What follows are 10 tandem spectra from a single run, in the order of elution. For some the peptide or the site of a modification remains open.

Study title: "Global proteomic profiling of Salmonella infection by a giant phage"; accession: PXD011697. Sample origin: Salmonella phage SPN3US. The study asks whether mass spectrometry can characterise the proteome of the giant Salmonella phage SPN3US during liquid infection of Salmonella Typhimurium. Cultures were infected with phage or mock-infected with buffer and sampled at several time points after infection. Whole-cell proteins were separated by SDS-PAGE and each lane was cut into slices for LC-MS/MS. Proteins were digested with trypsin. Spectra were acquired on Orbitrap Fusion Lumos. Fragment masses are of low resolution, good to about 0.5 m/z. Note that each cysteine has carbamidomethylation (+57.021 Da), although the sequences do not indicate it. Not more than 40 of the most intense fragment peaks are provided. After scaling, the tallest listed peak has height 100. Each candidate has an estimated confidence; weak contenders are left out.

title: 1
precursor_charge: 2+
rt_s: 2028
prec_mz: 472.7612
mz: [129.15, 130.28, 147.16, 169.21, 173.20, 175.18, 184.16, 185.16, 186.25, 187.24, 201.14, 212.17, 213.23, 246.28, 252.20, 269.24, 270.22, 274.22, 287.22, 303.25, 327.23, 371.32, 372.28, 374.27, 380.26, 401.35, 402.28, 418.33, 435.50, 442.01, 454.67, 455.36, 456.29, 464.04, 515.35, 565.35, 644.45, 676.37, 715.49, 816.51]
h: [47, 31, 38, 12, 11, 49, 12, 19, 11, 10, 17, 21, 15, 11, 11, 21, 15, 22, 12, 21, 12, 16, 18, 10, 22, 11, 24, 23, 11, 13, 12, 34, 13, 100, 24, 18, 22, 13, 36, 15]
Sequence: QTAELQVR
Chance of being right: 0.99
Not ruled out: none close
Share of listed intensity explained: 37% | Stretches of unproven order: none
Peak identities: y(1) (175.18), b(2)-H2O (212.17), y(2) (274.22), y(3) (402.28), p-H2O++ (464.04), y(4) (515.35), y(5) (644.45), y(6) (715.49), y(7) (816.51)

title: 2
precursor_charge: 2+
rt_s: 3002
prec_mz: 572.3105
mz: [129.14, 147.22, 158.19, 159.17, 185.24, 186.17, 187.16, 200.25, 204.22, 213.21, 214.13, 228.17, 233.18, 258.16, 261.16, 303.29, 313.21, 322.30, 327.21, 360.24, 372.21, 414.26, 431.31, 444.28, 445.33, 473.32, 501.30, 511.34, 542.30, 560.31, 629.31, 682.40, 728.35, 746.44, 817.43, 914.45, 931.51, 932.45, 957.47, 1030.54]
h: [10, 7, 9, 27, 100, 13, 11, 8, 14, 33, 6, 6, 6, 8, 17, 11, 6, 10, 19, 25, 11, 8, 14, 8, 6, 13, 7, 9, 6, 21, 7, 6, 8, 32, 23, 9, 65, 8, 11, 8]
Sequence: LVNAWEQVGK
Chance of being right: 0.99
Not ruled out: none close
Share of listed intensity explained: 68% | Stretches of unproven order: none
Peak identities: y(1)-H2O (129.14), y(1) (147.22), immonium W (159.17), a(2) (185.24), y(2) (204.22), b(2) (213.21), y(3) (303.29), b(3) (327.21), y(4)-NH3 (414.26), y(4) (431.31), y(5)-H2O (542.30), y(5) (560.31), y(6)-H2O (728.35), y(6) (746.44), y(7) (817.43), y(8)-NH3 (914.45), y(8) (931.51), y(8) 13C (932.45), y(9) (1030.54)

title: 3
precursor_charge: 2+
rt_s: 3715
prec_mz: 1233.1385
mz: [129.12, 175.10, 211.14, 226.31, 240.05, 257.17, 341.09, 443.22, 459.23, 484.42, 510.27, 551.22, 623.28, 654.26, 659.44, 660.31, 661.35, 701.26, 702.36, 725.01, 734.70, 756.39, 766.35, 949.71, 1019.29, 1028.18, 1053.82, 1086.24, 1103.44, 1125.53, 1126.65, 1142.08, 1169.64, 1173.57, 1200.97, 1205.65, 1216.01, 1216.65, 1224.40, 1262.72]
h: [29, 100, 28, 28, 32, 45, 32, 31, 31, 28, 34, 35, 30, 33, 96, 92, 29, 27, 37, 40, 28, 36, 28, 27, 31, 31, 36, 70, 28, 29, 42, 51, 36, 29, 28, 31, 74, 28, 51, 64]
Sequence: QQTPLWLAQHPHVMAFHQAPK
Chance of being right: 0.70
Not ruled out: AGQKIATM[Oxidation]GSTGTSSTRLHFEIR, 0.05
The fragments do not clearly separate these candidates.
Peak identities for the leading candidate: y(1)-H2O (129.12), y(2)-H2O (226.31), b(2)-NH3 (240.05), b(2) (257.17), b(3)-NH3 (341.09), y(4) (443.22), b(5)-NH3 (551.22), y(16)++ (949.71), p-H2O++ (1224.40), y(11) (1262.72)

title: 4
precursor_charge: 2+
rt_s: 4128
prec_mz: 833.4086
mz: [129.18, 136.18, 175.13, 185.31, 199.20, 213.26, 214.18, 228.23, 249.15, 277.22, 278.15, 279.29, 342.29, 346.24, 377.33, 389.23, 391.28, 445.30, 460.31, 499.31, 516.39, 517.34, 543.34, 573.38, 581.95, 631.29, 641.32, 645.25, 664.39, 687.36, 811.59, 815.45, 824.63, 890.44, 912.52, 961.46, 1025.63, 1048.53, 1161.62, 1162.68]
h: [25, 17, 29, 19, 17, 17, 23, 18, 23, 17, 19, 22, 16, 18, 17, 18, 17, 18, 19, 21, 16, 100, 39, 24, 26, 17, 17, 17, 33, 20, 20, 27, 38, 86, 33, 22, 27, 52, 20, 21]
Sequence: GAVNYLSAPEFPTDGK
Chance of being right: 0.99
Not ruled out: none close
Share of listed intensity explained: 45% | Stretches of unproven order: G1-V3, P9-E10, P12-K16
Peak identities: b(2) or y(1)-H2O (129.18), immonium Y (136.18), b(3) (228.23), b(4) (342.29), y(5)-H2O (499.31), y(5) (517.34), y(6) (664.39), b(7)-H2O (687.36), p-H2O++ (824.63), y(8) (890.44), y(9) (961.46), y(10) (1048.53), y(11) (1161.62)

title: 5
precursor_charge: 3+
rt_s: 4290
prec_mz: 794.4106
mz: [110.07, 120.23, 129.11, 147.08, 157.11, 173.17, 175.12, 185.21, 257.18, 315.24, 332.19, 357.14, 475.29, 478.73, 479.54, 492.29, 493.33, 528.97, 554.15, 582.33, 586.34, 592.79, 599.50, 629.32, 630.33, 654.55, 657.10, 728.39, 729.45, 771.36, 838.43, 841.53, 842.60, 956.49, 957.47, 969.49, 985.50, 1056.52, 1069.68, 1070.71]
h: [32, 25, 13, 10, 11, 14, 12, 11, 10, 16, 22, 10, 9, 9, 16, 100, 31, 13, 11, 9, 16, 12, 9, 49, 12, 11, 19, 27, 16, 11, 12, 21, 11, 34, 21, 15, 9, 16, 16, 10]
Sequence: SPFIHQQFAQQLDIVHPYGR
Chance of being right: 0.99
Not ruled out: none close
Share of listed intensity explained: 84% | Stretches of unproven order: S1-P2, P17-G19
Peak identities: immonium H (110.07), immonium F (120.23), a(2) or y(1)-H2O (157.11), y(1) (175.12), b(2) (185.21), b(3) (332.19), y(4)-NH3 (475.29), y(8)++ (478.73), y(4) (492.29), y(4) 13C (493.33), b(9)++ (528.97), b(5) (582.33), b(10)++ (592.79), y(10)++ (599.50), y(5) (629.32), y(5) 13C (630.33), y(11)-H2O++ (654.55), b(11)++ (657.10), y(6) (728.39), y(6) 13C (729.45), b(13)++ (771.36), b(7) (838.43), y(7) (841.53), y(7) 13C (842.60), y(8) (956.49), y(8) 13C (957.47), y(16)++ (969.49), b(8) (985.50), b(9) (1056.52), y(9) (1069.68), y(9) 13C (1070.71)

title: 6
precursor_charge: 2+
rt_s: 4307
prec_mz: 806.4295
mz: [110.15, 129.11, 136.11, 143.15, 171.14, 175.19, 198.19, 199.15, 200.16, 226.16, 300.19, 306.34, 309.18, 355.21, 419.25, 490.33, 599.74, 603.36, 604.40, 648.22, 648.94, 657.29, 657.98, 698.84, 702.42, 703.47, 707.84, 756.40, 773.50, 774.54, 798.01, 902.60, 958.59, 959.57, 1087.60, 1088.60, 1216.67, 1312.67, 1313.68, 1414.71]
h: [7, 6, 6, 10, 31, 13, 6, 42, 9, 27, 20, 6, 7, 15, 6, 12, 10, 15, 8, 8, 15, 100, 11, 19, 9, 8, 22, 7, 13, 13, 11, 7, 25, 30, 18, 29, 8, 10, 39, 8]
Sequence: TPTPQEGQAVLALMR
Chance of being right: 0.99
Not ruled out: none close
Share of listed intensity explained: 53% | Stretches of unproven order: T1-P2, P4-Q5, G7-Q8
Peak identities: a(2) (171.14), y(1) (175.19), b(2) (199.15), b(3) (300.19), y(2) (306.34), y(3) (419.25), y(4) (490.33), y(5) (603.36), y(5) 13C (604.40), y(12)++ (657.29), y(6) (702.42), y(13)++ (707.84), y(7) (773.50), y(9) (958.59), y(10) (1087.60), y(12) (1312.67)

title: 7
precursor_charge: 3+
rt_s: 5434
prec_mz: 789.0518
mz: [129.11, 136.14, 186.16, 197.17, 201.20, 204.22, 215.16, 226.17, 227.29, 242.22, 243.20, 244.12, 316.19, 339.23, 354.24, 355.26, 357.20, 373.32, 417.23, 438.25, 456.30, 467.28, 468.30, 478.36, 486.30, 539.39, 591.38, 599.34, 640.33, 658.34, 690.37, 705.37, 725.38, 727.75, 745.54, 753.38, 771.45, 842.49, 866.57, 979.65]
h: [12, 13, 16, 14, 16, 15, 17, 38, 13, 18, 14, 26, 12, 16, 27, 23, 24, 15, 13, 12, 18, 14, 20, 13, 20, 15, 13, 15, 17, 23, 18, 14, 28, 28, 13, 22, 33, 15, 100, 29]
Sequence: ANPQQILQSDAEDIHSWVEGK
Chance of being right: 0.90
Not ruled out: none close
Share of listed intensity explained: 17% | Stretches of unproven order: A1-N2, P3-Q5, I6-D13, S16-E19, G20-K21
Peak identities: y(1)-H2O (129.11), b(2) (186.16), y(2) (204.22), y(3)-NH3 (316.19), y(8)++ (478.36), b(5) (539.39), y(6) (705.37), y(19)+++ or y(13)-H2O++ (727.75), y(7) (842.49)

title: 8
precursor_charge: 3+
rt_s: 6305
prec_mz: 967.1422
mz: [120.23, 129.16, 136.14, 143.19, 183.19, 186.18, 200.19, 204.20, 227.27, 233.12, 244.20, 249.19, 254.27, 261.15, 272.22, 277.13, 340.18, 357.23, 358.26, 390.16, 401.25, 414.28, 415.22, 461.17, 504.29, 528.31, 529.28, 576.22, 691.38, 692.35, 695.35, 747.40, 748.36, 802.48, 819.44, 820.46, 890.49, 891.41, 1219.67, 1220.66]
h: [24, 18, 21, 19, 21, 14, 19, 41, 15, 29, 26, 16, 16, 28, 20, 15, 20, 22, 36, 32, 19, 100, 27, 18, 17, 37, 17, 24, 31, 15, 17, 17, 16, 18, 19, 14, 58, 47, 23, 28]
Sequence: GITFEFINELPYEADNGVAQYNPLGK
Chance of being right: 0.90
Not ruled out: none close
Share of listed intensity explained: 53% | Stretches of unproven order: G1-T3, F4-F6, I7-V18, P23-L24, G25-K26
Peak identities: immonium F (120.23), y(1)-H2O (129.16), immonium Y (136.14), a(2) (143.19), y(2)-H2O (186.18), y(2) (204.20), a(3) (244.20), b(3) (272.22), b(4)-H2O (401.25), y(4) (414.28), y(4) 13C (415.22), y(5) (528.31), y(5) 13C (529.28), y(6) (691.38), y(6) 13C (692.35), b(6) (695.35), y(7)-NH3 (802.48), y(7) (819.44), y(8) (890.49)

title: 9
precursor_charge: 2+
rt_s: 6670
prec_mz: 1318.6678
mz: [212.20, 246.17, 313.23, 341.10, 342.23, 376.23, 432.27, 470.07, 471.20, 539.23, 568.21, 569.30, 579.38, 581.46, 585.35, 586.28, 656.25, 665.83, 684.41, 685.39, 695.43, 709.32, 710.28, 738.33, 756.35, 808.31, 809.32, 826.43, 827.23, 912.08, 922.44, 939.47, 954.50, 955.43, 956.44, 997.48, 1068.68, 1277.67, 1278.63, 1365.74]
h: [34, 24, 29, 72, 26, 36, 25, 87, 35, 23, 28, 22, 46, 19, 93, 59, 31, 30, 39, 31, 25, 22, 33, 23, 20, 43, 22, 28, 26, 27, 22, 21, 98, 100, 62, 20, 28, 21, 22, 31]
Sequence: GIPNEEDVAALYSPILPYDFWVK
Chance of being right: 0.55
Not ruled out: GIPNEEDAVALYSPILPYDFWVK, 0.05
Two adjacent residues could be the other way round.
Peak identities for the leading candidate: y(2) (246.17), y(3) (432.27), y(4) (579.38), b(7)-NH3 (738.33), a(8) (826.43), y(7) (954.50), y(10) (1277.67)

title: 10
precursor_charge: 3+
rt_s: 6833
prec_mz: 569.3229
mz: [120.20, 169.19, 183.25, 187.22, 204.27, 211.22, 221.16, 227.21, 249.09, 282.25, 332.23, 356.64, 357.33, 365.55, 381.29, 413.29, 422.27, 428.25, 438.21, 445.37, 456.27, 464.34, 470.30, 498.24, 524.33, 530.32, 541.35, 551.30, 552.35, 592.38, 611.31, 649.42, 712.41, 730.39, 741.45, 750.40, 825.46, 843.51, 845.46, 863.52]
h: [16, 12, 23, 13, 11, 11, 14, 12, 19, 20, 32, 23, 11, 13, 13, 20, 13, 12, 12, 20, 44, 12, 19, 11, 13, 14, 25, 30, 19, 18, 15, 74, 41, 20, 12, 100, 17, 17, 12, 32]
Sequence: M[Oxidation]TPIAVTLLTGFLGAGK
Chance of being right: 0.99
Not ruled out: none close
Share of listed intensity explained: 58% | Stretches of unproven order: M1-T2, P3-A5, V6-T7, G14-A15, G16-K17
Peak identities: immonium F (120.20), y(2) (204.27), a(2) (221.16), b(2) (249.09), y(4) (332.23), b(8)-H2O++ (413.29), b(8)++ (422.27), y(5)-NH3 (428.25), y(5) (445.37), b(5) (530.32), y(6) (592.38), b(6)-H2O (611.31), y(7) (649.42), b(7)-H2O (712.41), b(7) (730.39), y(8) (750.40), b(8)-H2O (825.46), b(8) (843.51), y(9) (863.52)